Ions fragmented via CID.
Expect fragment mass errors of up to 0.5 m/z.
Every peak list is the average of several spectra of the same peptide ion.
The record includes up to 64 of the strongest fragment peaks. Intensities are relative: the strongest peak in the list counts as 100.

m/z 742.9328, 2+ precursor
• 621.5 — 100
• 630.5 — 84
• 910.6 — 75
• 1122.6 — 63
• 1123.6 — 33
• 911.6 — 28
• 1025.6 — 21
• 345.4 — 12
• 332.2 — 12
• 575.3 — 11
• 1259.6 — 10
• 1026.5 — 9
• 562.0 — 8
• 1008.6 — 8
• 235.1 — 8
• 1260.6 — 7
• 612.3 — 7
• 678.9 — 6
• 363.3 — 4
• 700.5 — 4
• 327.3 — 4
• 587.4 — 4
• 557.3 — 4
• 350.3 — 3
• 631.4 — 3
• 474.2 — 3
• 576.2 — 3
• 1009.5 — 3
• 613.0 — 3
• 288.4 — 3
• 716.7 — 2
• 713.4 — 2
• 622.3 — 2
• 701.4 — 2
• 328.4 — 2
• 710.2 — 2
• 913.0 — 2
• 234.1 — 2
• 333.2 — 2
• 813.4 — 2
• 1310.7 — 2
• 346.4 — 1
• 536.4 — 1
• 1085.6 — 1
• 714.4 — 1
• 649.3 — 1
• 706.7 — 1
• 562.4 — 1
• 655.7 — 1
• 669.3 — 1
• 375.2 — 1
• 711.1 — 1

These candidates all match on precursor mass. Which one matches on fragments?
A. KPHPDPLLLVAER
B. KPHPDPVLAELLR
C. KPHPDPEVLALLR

A; KPHPDPLLLVAER.

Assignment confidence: 99%
Fragment ions: 345.4 -> b3-H2O, 363.3 -> b3, 375.2 -> y3, 474.2 -> y4, 557.3 -> b5-H2O, 562.0 -> y10(2+), 575.3 -> b5, 576.2 -> b5 iso1, 587.4 -> y5, 621.5 -> y11-H2O(2+), 630.5 -> y11(2+), 678.9 -> y12(2+), 700.5 -> y6, 701.4 -> y6 iso1, 910.6 -> y8, 911.6 -> y8 iso1, 1008.6 -> y9-NH3, 1009.5 -> y9-NH3 iso1, 1025.6 -> y9, 1026.5 -> y9 iso1, 1122.6 -> y10, 1123.6 -> y10 iso1, 1259.6 -> y11, 1260.6 -> y11 iso1